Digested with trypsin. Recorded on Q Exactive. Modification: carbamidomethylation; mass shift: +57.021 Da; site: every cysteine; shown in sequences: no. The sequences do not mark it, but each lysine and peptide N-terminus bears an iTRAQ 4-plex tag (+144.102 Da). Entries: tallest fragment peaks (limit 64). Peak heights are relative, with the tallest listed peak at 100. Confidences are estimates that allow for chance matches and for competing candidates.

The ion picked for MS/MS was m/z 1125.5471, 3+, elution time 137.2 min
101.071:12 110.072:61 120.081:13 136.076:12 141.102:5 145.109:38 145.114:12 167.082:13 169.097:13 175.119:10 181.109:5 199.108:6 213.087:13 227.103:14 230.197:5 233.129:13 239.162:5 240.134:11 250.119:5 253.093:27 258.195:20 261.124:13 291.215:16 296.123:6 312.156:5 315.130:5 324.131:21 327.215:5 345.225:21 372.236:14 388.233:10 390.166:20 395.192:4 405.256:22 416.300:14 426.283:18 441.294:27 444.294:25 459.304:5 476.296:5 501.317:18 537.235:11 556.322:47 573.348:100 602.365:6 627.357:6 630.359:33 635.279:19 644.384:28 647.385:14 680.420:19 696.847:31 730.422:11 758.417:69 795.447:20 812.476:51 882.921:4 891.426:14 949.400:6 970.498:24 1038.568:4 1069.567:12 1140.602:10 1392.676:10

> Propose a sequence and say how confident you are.
LSVGEQPDVAHDPYEFLQS[Phospho]PEPAAPAKN, 0.98

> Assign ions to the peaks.
imm(Q) 101.07, imm(H) 110.07, imm(F) 120.08, imm(Y) 136.08, internal PA-CO 141.10, whole tag 145.11, internal PA 169.10, internal PE-CO 199.11, internal PD 213.09, internal PE 227.10, a1 230.20, internal PY-CO 233.13, internal PAA 240.13, internal HD 253.09, b1 258.20, internal PY 261.12, internal PDV 312.16, internal GEQ 315.13, internal AHD 324.13, b2-H2O 327.22, b2 345.23, y2-NH3 388.23, internal PYE 390.17, internal PEPA 395.19, y2 405.26, a3 416.30, b3-H2O 426.28, internal PAK 441.29, b3 444.29, y3 476.30, b4 501.32, internal PYEF 537.24, y4-NH3 556.32, y4 573.35, a5 602.37, y5-NH3 627.36, b5 630.36, internal PDVAHD 635.28, y5 644.38, internal PAAPAK 680.42, b12²⁺ 696.85, a6 730.42, b6 758.42, y7-NH3 795.45, y7 812.48, b15-NH3²⁺ 882.92, b15²⁺ 891.43, b8 970.50, y9 1038.57, b9 1069.57, b10 1140.60, b12 1392.68

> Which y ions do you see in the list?
y2, y3, y4, y5, y7 and y9.